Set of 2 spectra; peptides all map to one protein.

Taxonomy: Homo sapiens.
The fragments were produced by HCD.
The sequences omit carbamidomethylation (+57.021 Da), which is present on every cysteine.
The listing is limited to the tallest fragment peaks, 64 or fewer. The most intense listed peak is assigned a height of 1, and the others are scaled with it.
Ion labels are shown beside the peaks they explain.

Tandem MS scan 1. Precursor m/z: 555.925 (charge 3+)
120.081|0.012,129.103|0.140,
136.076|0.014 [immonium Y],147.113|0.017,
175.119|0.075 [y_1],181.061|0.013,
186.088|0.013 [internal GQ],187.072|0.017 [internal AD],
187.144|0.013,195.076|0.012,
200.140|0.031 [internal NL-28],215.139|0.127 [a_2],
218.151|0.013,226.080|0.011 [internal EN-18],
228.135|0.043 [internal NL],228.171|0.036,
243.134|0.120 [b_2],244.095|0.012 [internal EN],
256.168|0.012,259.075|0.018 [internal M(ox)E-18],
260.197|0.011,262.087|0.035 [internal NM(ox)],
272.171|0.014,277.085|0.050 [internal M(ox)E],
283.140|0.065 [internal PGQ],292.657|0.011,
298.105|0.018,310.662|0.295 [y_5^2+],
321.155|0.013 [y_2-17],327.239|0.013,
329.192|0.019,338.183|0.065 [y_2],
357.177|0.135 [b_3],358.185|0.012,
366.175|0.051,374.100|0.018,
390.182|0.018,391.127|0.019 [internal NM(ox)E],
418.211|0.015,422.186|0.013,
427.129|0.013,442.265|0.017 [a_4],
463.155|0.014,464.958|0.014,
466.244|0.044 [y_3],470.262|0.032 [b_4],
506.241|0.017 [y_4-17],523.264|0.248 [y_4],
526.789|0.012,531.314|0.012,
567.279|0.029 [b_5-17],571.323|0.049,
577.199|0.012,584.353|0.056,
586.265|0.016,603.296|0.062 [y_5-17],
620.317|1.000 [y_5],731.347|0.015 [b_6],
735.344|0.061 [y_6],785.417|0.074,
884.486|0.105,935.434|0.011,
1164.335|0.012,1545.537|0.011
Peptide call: IENLNM(ox)EADPGQYR (high)

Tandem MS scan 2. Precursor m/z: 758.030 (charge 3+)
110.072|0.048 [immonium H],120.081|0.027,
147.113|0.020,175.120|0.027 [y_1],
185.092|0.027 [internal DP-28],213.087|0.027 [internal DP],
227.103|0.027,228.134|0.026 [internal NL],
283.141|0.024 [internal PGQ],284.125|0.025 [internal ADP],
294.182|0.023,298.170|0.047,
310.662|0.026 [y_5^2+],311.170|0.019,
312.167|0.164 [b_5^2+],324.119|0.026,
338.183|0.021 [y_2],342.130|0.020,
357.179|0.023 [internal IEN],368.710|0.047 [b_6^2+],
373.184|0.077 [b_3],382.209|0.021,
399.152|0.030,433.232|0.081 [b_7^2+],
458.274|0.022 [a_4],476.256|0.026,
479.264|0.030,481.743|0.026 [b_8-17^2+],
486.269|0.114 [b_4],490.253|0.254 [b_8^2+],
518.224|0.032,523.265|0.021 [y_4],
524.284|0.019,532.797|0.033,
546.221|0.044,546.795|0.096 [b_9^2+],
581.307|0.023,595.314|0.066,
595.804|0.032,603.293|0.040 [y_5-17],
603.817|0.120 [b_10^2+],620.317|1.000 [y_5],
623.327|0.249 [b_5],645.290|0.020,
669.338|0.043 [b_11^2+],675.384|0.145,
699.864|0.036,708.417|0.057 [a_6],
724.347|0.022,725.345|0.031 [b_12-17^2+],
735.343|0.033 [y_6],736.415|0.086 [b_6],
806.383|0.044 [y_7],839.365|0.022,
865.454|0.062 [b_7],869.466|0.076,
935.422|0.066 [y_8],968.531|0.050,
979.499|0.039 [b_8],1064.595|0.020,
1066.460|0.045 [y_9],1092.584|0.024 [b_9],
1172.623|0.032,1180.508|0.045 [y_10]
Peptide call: RSELHIENLNMEADPGQYR (high)

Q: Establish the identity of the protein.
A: Basigin (BSG, P35613).

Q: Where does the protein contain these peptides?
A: RSELHIENLNMEADPGQYR (282-300), IENLNMEADPGQYR (287-300).

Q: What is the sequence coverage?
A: Out of 385 residues, 19; that is 5%.